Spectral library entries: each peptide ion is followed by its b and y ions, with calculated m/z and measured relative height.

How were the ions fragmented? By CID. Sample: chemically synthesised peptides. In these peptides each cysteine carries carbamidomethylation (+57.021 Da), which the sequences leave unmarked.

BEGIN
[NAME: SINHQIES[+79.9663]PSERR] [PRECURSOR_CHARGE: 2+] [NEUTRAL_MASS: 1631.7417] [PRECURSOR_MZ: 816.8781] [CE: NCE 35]
#m/z, relative abundance, annotation
331.220, 370, y(2)
406.177, 90, y(6)(2+)
411.709, 10, b(7)(2+)
452.225, 120, b(4)
460.263, 60, y(3)
470.698, 30, y(7)(2+)
543.734, 10, b(9)(2+)
547.295, 30, y(4)
580.284, 170, b(5)
591.269, 10, y(9)(2+)
644.347, 460, y(5)
651.772, 50, b(11)(2+)
659.799, 999, y(10)(2+)
693.368, 210, b(6)
716.820, 110, y(11)(2+)
729.822, 100, b(12)(2+)
773.362, 130, y(12)(2+)
822.410, 250, b(7)
940.388, 20, y(7)
989.409, 100, b(8)
1053.472, 100, y(8)
1181.531, 50, y(9)
1302.536, 210, b(11)
1458.637, 110, b(12)
END

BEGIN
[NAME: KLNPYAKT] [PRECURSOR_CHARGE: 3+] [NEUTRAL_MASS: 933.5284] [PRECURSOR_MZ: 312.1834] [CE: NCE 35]
#m/z, relative abundance, annotation
242.186, 35, b(2)
248.160, 35, y(2)
290.160, 473, y(5)(2+)
319.198, 999, y(3)
344.195, 35, b(6)(2+)
347.182, 35, y(6)(2+)
356.229, 193, b(3)
453.282, 421, b(4)
482.261, 53, y(4)
END

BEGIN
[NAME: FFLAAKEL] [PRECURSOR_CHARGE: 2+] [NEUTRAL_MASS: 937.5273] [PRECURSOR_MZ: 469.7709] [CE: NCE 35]
#m/z, relative abundance, annotation
261.145, 30, y(2)
295.144, 579, b(2)
322.703, 30, y(6)(2+)
389.239, 80, y(3)
396.237, 10, y(7)(2+)
404.224, 30, b(7)(2+)
408.228, 270, b(3)
460.277, 330, y(4)
479.265, 50, b(4)
531.314, 400, y(5)
550.302, 70, b(5)
644.398, 999, y(6)
678.397, 40, b(6)
791.466, 20, y(7)
807.440, 120, b(7)
END

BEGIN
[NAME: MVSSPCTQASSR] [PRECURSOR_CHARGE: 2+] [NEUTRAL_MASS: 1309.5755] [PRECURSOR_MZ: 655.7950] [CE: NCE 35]
#m/z, relative abundance, annotation
231.116, 160, b(2)
262.151, 30, y(2)
318.148, 90, b(3)
349.183, 90, y(3)
405.180, 70, b(4)
420.220, 120, y(4)
453.709, 609, y(8)(2+)
497.225, 170, y(9)(2+)
502.233, 20, b(5)
540.741, 410, y(10)(2+)
548.279, 70, y(5)
590.275, 60, y(11)(2+)
649.326, 70, y(6)
763.311, 30, b(7)
809.357, 50, y(7)
891.370, 50, b(8)
906.410, 999, y(8)
962.407, 60, b(9)
993.442, 280, y(9)
1049.439, 30, b(10)
1080.474, 679, y(10)
1136.471, 20, b(11)
1179.542, 10, y(11)
END

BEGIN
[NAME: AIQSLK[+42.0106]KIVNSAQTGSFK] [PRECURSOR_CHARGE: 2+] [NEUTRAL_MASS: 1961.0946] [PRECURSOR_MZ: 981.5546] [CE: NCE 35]
#m/z, relative abundance, annotation
294.181, 50, y(2)
313.187, 30, b(3)
381.213, 50, y(3)
400.219, 40, b(4)
438.235, 80, y(4)
470.230, 30, y(9)(2+)
512.332, 30, b(9)(2+)
513.303, 50, b(5)
519.764, 60, y(10)(2+)
539.282, 270, y(5)
569.353, 10, b(10)(2+)
576.306, 70, y(11)(2+)
612.869, 70, b(11)(2+)
640.354, 80, y(12)(2+)
648.388, 30, b(12)(2+)
667.341, 110, y(6)
683.409, 200, b(6)
712.417, 40, b(13)(2+)
725.407, 110, y(13)(2+)
738.378, 190, y(7)
762.941, 90, b(14)(2+)
781.949, 90, y(14)(2+)
791.452, 30, b(15)(2+)
811.504, 150, b(7)
825.410, 589, y(8)
834.968, 180, b(16)(2+)
889.494, 220, y(16)(2+)
908.502, 130, b(17)(2+)
924.588, 739, b(8)
939.453, 779, y(9)
946.036, 210, y(17)(2+)
1023.656, 430, b(9)
1038.521, 999, y(10)
1137.699, 260, b(10)
1151.605, 809, y(11)
1224.731, 160, b(11)
1279.700, 689, y(12)
1295.768, 90, b(12)
1423.827, 170, b(13)
1449.806, 460, y(13)
1524.874, 90, b(14)
1562.890, 70, y(14)
1581.896, 50, b(15)
1649.922, 80, y(15)
1668.928, 110, b(16)
1815.996, 70, b(17)
END

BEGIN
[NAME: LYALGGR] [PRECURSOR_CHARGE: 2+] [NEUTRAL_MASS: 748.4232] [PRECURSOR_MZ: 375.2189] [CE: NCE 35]
#m/z, relative abundance, annotation
175.119, 210, y(1)
201.627, 40, y(4)(2+)
232.140, 10, y(2)
237.145, 20, y(5)(2+)
277.155, 430, b(2)
289.162, 190, y(3)
318.677, 20, y(6)(2+)
348.192, 150, b(3)
402.246, 150, y(4)
461.276, 90, b(4)
473.283, 999, y(5)
518.297, 10, b(5)
636.346, 60, y(6)
END

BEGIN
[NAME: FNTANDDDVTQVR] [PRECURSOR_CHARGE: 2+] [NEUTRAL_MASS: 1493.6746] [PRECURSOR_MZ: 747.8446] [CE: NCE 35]
#m/z, relative abundance, annotation
262.119, 190, b(2)
274.187, 200, y(2)
363.166, 130, b(3)
402.246, 290, y(3)
416.712, 160, y(7)(2+)
434.203, 70, b(4)
503.294, 999, y(4)
531.247, 140, y(9)(2+)
548.246, 100, b(5)
566.765, 20, y(10)(2+)
602.362, 250, y(5)
617.289, 460, y(11)(2+)
663.273, 130, b(6)
674.310, 120, y(12)(2+)
717.389, 390, y(6)
778.300, 80, b(7)
832.416, 440, y(7)
893.327, 110, b(8)
947.443, 460, y(8)
992.396, 180, b(9)
1061.486, 879, y(9)
1093.443, 70, b(10)
1132.523, 430, y(10)
1221.502, 110, b(11)
1233.571, 450, y(11)
1320.570, 130, b(12)
END